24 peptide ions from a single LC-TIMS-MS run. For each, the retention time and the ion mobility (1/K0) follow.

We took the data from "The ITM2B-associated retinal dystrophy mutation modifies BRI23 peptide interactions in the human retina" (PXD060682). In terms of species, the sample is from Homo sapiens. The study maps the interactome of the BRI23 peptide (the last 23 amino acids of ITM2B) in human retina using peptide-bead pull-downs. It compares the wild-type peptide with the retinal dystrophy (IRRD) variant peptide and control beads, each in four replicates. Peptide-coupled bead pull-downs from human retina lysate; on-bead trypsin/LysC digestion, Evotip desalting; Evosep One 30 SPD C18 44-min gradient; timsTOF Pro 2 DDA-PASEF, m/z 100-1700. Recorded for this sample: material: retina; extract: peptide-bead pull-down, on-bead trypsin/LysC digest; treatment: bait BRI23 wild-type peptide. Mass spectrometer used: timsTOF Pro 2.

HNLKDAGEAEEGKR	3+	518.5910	5.6	0.805
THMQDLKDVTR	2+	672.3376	10.6	1.002
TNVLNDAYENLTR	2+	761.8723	31.5	1.035
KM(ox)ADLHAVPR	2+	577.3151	7.9	0.888
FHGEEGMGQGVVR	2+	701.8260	12.7	0.961
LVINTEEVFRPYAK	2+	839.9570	32.1	1.149
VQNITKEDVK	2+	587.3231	7.8	0.909
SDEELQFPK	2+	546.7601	21.7	0.868
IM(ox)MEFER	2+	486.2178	20.5	0.850
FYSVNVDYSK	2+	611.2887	22.2	0.928
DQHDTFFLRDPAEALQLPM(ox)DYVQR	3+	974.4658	39.2	1.044
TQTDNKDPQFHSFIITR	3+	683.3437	24.3	0.902
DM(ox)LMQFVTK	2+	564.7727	35.4	0.874
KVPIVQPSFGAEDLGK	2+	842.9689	27.6	1.092
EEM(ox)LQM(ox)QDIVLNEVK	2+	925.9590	31.8	1.132
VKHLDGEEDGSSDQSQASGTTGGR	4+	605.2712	6.2	0.828
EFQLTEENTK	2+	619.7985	17.2	0.935
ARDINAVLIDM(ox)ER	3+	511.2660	31.2	0.834
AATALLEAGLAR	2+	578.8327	29.6	0.966
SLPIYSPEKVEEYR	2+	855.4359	26.1	1.138
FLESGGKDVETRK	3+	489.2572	8.4	0.778
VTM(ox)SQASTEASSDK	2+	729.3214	9.3	0.975
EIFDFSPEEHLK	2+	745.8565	31.3	1.030
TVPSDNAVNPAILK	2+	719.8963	23.7	1.006